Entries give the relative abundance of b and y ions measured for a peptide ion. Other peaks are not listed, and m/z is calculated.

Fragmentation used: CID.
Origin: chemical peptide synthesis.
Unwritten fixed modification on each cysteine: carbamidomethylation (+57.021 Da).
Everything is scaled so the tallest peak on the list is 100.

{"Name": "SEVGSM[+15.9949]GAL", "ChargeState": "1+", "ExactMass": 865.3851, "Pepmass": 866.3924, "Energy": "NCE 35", "x": [260.1605, 316.1503, 373.1718, 407.1959, 460.2038, 494.2279, 551.2494, 607.2392, 650.3178, 664.2607, 735.2978, 779.3604], "RelativeIntensity": [1, 1, 4, 10, 1, 9, 35, 19, 98, 11, 100, 1], "assignment": ["y(3)", "b(3)", "b(4)", "y(4)", "b(5)", "y(5)", "y(6)", "b(6)", "y(7)", "b(7)", "b(8)", "y(8)"]}

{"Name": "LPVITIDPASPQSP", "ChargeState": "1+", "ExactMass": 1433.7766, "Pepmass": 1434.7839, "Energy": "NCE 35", "x": [423.2966, 428.2140, 515.2460, 524.3442, 586.2831, 637.4283, 683.3359, 752.4553, 798.3629, 849.5081, 911.4469, 920.5452, 1007.5771, 1012.4946, 1104.6299, 1125.5786, 1224.6471, 1232.6885, 1319.7206, 1321.6998], "RelativeIntensity": [1, 6, 4, 4, 1, 5, 67, 32, 26, 1, 3, 16, 61, 7, 2, 7, 1, 23, 100, 4], "assignment": ["b(4)", "y(4)", "y(5)", "b(5)", "y(6)", "b(6)", "y(7)", "b(7)", "y(8)", "b(8)", "y(9)", "b(9)", "b(10)", "y(10)", "b(11)", "y(11)", "y(12)", "b(12)", "b(13)", "y(13)"]}

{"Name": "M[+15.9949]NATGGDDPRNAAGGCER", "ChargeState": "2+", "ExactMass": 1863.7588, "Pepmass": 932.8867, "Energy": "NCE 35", "x": [262.0856, 304.1616, 333.1227, 434.1704, 464.1922, 491.1919, 495.7303, 516.2142, 521.2137, 544.2567, 548.2133, 578.2351, 601.7702, 644.2728, 649.2722, 659.2836, 663.2403, 701.2943, 716.3051, 720.3093, 766.8290, 778.2672, 802.3475, 834.3523, 875.3199, 990.4534, 1031.4211, 1087.5061, 1145.4640, 1202.5331, 1216.5011, 1287.5382, 1317.5601, 1344.5597, 1374.5815, 1401.5812, 1561.6118, 1690.6544], "RelativeIntensity": [1, 1, 2, 3, 1, 1, 1, 1, 1, 68, 1, 1, 2, 1, 1, 1, 4, 1, 1, 1, 1, 46, 2, 2, 1, 1, 1, 100, 1, 5, 1, 1, 1, 1, 1, 1, 1, 1], "assignment": ["b(2)", "y(2)", "b(3)", "b(4)", "y(3)", "b(5)", "y(9)²⁺", "b(10)²⁺", "y(4)", "y(10)²⁺", "b(6)", "y(5)", "y(11)²⁺", "b(13)²⁺", "y(6)", "y(12)²⁺", "b(7)", "b(15)²⁺", "y(14)²⁺", "y(7)", "y(15)²⁺", "b(8)", "y(16)²⁺", "y(8)", "b(9)", "y(9)", "b(10)", "y(10)", "b(11)", "y(11)", "b(12)", "b(13)", "y(12)", "b(14)", "y(13)", "b(15)", "b(16)", "b(17)"]}

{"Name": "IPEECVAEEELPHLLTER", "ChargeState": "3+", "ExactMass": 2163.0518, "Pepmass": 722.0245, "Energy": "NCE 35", "x": [211.1441, 304.1616, 316.1923, 340.1867, 384.7218, 405.2092, 433.2481, 469.2293, 489.7902, 518.2933, 554.3115, 618.8328, 629.2599, 631.3774, 683.3541, 728.3284, 767.3481, 768.4069, 768.4363, 799.3655, 823.8901, 848.4222, 865.4890, 880.4322, 912.9435, 928.4081, 930.9561, 977.4648, 978.5731, 995.4774, 1025.9911, 1057.4507, 1107.6157, 1186.4933, 1236.6583, 1299.5773, 1365.7009, 1396.6301, 1436.7380, 1533.6890, 1535.8064, 1646.7731], "RelativeIntensity": [1, 2, 1, 3, 17, 8, 53, 4, 18, 21, 8, 15, 4, 26, 14, 5, 16, 30, 30, 9, 13, 32, 100, 5, 42, 13, 4, 58, 23, 7, 36, 11, 4, 31, 3, 12, 2, 1, 3, 1, 1, 1], "assignment": ["b(2)", "y(2)", "y(5)²⁺", "b(3)", "y(6)²⁺", "y(3)", "y(7)²⁺", "b(4)", "y(8)²⁺", "y(4)", "y(9)²⁺", "y(10)²⁺", "b(5)", "y(5)", "y(11)²⁺", "b(6)", "b(13)²⁺", "y(13)²⁺", "y(6)", "b(7)", "b(14)²⁺", "y(14)²⁺", "y(7)", "b(15)²⁺", "y(15)²⁺", "b(8)", "b(16)²⁺", "y(16)²⁺", "y(8)", "b(17)²⁺", "y(17)²⁺", "b(9)", "y(9)", "b(10)", "y(10)", "b(11)", "y(11)", "b(12)", "y(12)", "b(13)", "y(13)", "b(14)"]}

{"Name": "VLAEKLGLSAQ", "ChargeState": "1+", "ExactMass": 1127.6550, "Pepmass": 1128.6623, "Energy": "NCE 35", "x": [413.2395, 418.2296, 475.2511, 541.3344, 588.3351, 654.4185, 711.4399, 716.4301, 824.5240, 845.4727, 911.5560, 916.5098, 982.5931, 1029.5939], "RelativeIntensity": [5, 1, 1, 13, 6, 38, 15, 16, 80, 7, 48, 13, 100, 1], "assignment": ["b(4)", "y(4)", "y(5)", "b(5)", "y(6)", "b(6)", "b(7)", "y(7)", "b(8)", "y(8)", "b(9)", "y(9)", "b(10)", "y(10)"]}

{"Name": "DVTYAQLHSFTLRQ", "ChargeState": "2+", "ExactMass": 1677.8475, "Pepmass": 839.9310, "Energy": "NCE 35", "x": [303.1775, 316.1503, 416.2616, 444.7379, 479.2137, 501.2800, 517.3093, 550.2507, 565.3093, 600.8278, 664.3777, 678.3093, 682.3595, 732.8834, 751.4097, 766.8964, 782.4175, 791.3934, 888.4686, 928.4523, 1001.5527, 1015.4843, 1129.6113, 1162.5527, 1200.6484, 1263.6005, 1363.7117, 1376.6844, 1464.7594, 1532.7856], "RelativeIntensity": [5, 4, 8, 2, 3, 2, 20, 10, 1, 12, 23, 7, 23, 57, 67, 83, 32, 23, 100, 31, 58, 13, 40, 6, 27, 4, 6, 4, 2, 1], "assignment": ["y(2)", "b(3)", "y(3)", "y(7)²⁺", "b(4)", "y(8)²⁺", "y(4)", "b(5)", "y(9)²⁺", "y(10)²⁺", "y(5)", "b(6)", "y(11)²⁺", "y(12)²⁺", "y(6)", "b(13)²⁺", "y(13)²⁺", "b(7)", "y(7)", "b(8)", "y(8)", "b(9)", "y(9)", "b(10)", "y(10)", "b(11)", "y(11)", "b(12)", "y(12)", "b(13)"]}

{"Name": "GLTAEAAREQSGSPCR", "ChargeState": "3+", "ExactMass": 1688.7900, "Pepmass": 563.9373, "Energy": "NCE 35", "x": [171.1128, 175.1190, 216.6048, 260.1208, 272.1605, 288.6316, 332.1476, 335.1496, 343.1976, 385.7114, 396.1769, 432.2024, 450.2327, 460.6982, 472.2402, 514.2620, 519.2344, 538.7487, 543.2773, 557.7780, 574.2673, 576.2559, 586.2888, 609.7858, 614.3144, 629.8047, 663.2879, 674.3071, 678.3311, 709.8257, 758.3464, 760.3495, 770.4155, 791.3464, 816.8915, 899.4581, 920.3890, 1027.5167, 1114.5487, 1171.5702, 1258.6022, 1515.6857], "RelativeIntensity": [4, 1, 3, 2, 10, 1, 3, 3, 7, 6, 8, 34, 14, 9, 22, 73, 22, 53, 44, 30, 62, 64, 14, 83, 19, 48, 50, 100, 3, 49, 5, 69, 19, 6, 2, 8, 4, 3, 1, 1, 1, 1], "assignment": ["b(2)", "y(1)", "y(3)²⁺", "y(4)²⁺", "b(3)", "y(5)²⁺", "y(6)²⁺", "y(2)", "b(4)", "b(8)²⁺", "y(7)²⁺", "y(3)", "b(9)²⁺", "y(8)²⁺", "b(5)", "b(10)²⁺", "y(4)", "y(9)²⁺", "b(6)", "b(11)²⁺", "y(10)²⁺", "y(5)", "b(12)²⁺", "y(11)²⁺", "b(7)", "b(13)²⁺", "y(6)", "y(12)²⁺", "b(14)²⁺", "y(13)²⁺", "b(15)²⁺", "y(14)²⁺", "b(8)", "y(7)", "y(15)²⁺", "b(9)", "y(8)", "b(10)", "b(11)", "b(12)", "b(13)", "b(15)"]}

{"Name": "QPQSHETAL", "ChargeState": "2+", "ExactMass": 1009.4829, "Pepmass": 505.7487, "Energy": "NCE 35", "x": [203.1390, 226.1186, 304.1867, 354.1590, 354.1772, 393.1931, 404.6828, 433.2293, 440.2014, 441.2092, 441.7194, 570.2882, 578.2681, 657.3203, 707.3107, 785.3788, 808.3584, 879.3955, 882.4316], "RelativeIntensity": [100, 2, 20, 2, 2, 18, 17, 14, 81, 7, 12, 11, 2, 48, 6, 5, 8, 3, 1], "assignment": ["y(2)", "b(2)", "y(3)", "b(6)²⁺", "b(3)", "y(7)²⁺", "b(7)²⁺", "y(4)", "b(8)²⁺", "b(4)", "y(8)²⁺", "y(5)", "b(5)", "y(6)", "b(6)", "y(7)", "b(7)", "b(8)", "y(8)"]}